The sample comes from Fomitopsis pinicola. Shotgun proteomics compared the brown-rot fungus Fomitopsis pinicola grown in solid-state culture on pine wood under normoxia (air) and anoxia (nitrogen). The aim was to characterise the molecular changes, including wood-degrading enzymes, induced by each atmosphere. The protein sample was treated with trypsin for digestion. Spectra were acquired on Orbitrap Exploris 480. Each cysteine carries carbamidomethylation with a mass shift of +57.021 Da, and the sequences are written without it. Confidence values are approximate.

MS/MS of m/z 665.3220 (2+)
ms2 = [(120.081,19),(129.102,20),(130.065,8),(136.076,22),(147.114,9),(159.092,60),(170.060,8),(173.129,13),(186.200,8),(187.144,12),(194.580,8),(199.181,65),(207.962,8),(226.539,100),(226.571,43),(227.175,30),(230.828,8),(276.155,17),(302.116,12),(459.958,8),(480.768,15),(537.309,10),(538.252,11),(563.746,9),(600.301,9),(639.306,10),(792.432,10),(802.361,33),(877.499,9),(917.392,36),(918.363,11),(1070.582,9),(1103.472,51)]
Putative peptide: LLWDYTFDEK, 99%
Modifications: none; Chemical formula: C64H88N12O19; Precursor mass error: +0.4 ppm; Share of listed intensity explained: 56%; Cleavages seen: 7 of 9; Order not shown by the fragments: F7-D8
Ion assignments: 120.081 is imm. F, 129.102 is y1-H2O, 136.076 is imm. Y, 147.114 is y1, 159.092 is imm. W, 199.181 is a2, 227.175 is b2, 276.155 is y2, 302.116 is internal WD, 538.252 is y4, 639.306 is y5, 802.361 is y6, 917.392 is y7, 1103.472 is y8